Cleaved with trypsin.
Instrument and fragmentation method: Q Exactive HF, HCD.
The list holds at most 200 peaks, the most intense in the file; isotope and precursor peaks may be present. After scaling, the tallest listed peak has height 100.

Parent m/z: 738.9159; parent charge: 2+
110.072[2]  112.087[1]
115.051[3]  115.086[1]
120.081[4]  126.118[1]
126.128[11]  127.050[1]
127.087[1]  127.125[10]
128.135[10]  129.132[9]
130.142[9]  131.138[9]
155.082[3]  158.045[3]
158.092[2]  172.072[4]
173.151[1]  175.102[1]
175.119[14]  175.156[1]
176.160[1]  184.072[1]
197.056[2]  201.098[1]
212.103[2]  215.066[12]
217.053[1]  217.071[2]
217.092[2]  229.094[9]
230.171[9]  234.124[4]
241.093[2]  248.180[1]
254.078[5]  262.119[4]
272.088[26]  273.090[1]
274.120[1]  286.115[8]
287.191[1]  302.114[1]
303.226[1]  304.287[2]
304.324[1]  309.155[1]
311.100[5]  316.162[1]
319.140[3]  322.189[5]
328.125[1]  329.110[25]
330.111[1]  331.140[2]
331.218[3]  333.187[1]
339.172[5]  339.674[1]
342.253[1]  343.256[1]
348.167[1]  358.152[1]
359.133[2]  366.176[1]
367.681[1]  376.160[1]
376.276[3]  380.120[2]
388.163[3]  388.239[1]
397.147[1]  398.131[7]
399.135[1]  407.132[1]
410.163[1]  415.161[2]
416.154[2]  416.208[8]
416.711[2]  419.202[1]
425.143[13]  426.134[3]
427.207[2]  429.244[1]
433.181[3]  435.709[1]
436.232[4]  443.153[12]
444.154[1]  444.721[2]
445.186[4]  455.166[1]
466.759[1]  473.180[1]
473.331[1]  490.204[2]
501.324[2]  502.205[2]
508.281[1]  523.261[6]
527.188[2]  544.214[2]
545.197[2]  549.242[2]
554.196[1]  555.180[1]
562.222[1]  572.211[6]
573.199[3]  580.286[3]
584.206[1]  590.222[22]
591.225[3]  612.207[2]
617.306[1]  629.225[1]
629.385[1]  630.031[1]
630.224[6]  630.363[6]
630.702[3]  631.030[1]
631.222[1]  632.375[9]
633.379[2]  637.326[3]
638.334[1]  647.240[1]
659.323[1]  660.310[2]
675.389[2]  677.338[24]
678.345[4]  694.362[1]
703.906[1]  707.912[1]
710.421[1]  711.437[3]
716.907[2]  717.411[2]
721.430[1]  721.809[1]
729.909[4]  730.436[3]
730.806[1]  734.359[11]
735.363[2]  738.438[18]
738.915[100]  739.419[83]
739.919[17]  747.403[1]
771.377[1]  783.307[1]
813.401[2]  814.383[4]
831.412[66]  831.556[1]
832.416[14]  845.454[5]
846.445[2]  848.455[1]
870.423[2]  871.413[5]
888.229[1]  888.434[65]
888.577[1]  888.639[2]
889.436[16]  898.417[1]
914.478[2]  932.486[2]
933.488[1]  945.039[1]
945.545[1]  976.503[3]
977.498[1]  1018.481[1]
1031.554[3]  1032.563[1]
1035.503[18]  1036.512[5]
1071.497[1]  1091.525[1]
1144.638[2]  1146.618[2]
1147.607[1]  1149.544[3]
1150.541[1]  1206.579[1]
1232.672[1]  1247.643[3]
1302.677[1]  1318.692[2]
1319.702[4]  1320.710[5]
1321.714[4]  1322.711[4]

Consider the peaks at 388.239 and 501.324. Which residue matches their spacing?
A residue mass of 113.084, that of leucine or isoleucine (L/I), matches the observed gap of 113.085.

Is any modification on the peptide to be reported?
Yes. To be listed: a TMT 6/10/11-plex tag on the N-terminus.

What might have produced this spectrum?
- [TMT6plex]-TGIQTDSVLSAR (prob. 0.99)

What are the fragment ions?
* 175.119 = y1
* 333.187 = y3
* 632.375 = y6
* 747.403 = y7
* 848.455 = y8
* 976.503 = y9
* 1146.618 = y11
* 331.218 = b1
* 388.239 = b2
* 501.324 = b3
* 629.385 = b4
* 730.436 = b5
* 845.454 = b6
* 932.486 = b7
* 1031.554 = b8
* 1144.638 = b9
* 158.092 = y1-NH3
* 316.162 = y3-NH3
* 429.244 = y4-NH3
* 831.412 = y8-NH3
* 416.208 = y8-NH3++
* 914.478 = b7-H2O
* 303.226 = a1
* 473.331 = a3
* 729.909 = precursor-H2O++
* 738.915 = precursor++
* 112.087 = R-NH3 immonium
* 230.171 = intact tag
* 126.118 = tag reporter
* 126.128 = tag reporter
* 127.125 = tag reporter
* 128.135 = tag reporter
* 129.132 = tag reporter
* 130.142 = tag reporter
* 131.138 = tag reporter
* 416.711 = y8-NH3++ isotope
* 633.379 = y6 isotope
* 739.419 = precursor++ isotope
* 739.919 = precursor++ 2nd isotope
* 832.416 = y8-NH3 isotope
* 933.488 = b7 isotope
* 1032.563 = b8 isotope

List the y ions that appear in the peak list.
y1, y3, y6, y7, y8, y9 and y11.